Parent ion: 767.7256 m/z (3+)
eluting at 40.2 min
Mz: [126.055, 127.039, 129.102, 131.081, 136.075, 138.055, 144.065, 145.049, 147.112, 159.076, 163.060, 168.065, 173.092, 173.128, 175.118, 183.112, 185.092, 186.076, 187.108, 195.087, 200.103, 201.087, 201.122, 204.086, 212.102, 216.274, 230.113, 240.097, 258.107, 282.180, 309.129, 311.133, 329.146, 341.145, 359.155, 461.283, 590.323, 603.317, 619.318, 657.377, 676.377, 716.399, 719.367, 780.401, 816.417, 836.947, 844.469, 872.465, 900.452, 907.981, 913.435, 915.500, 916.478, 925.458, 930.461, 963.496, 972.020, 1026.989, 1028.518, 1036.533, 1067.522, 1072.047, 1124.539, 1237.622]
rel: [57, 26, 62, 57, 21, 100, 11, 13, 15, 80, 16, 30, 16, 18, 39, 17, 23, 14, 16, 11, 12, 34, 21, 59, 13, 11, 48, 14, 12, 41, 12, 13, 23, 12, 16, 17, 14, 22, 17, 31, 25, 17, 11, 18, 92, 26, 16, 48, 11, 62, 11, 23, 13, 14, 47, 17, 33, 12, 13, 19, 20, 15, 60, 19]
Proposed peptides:
* SAAEQAALMDRNKAQLAQQTR | 0.99
Calculated mass: 2300.1655 Da
Bond coverage: 13 of 20
Neutral mass: 2300.155 Da
Order not fixed by the main ion series: S1-A2, M9-D10, R11-K13, A17-T20
Assigned peaks:
a2+: 131.081
b2+: 159.076
y1+: 175.118
b3-H2O+: 212.102
b3+: 230.113
AEQ-H2O internal: 311.133
AEQ internal: 329.146
b4-H2O+: 341.145
b4+: 359.155
y5+: 603.317
y11++: 657.377
y6+: 716.399
y13++: 780.401
y14++: 836.947
y7+: 844.469
y15++: 872.465
y16++: 907.981
y8+: 915.500
y17-NH3++: 963.496
y17++: 972.020
y18++: 1036.533
y19++: 1072.047

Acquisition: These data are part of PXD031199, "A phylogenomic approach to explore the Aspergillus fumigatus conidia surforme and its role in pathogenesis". Conditions of this sample: material: conidial surface peptides (trypsin shaving); medium: potato dextrose agar. Digestion was done with trypsin. The spectra were recorded on Q Exactive HF.